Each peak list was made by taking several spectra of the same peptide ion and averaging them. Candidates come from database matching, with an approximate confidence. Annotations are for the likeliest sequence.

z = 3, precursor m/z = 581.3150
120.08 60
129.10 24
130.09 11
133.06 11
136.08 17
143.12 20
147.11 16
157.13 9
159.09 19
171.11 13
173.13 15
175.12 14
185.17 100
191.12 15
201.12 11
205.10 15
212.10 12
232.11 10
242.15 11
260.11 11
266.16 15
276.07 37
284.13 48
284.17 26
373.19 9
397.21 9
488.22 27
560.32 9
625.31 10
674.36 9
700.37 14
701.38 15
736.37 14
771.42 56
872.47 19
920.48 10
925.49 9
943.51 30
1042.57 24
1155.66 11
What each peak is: y1 = 147.11, y2 = 284.17, y4 = 560.32, y5 = 674.36, y6 = 771.42, y7 = 872.47, y8 = 943.51, y9 = 1042.57, y10 = 1155.66, b4 = 488.22, b6 = 700.37, y1-H2O = 129.10, y1-NH3 = 130.09, y2-H2O = 266.16, y8-H2O = 925.49, a2 = 185.17, int(VA-CO) = 143.12, int(VA) = 171.11, int(PN) = 212.10, int(C(cam)V-CO) = 232.11, int(C(cam)V) = 260.11, int(DC(cam)) = 276.07, int(C(cam)VI) = 373.19, int(PNYLH) = 625.31, immonium Y = 136.08
Match: LVDC(cam)VIVATPNYLHK
Posterior probability: 0.99
Modifications: carbamidomethylation on C4; Molecular formula: C79H128N20O22S; Monoisotopic mass: 1740.9233 Da; Backbone bonds with an ion: 10 of 14; Protein match: 2,7-anhydro-N-acetylneuraminate hydratase (nanY, P39353); Position in protein: 60-74; Species: Escherichia coli; Residues the ladder does not order: L1-C4, Y12-L13

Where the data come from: Taxonomy: Escherichia coli. The technique used to fragment the peptides was HCD.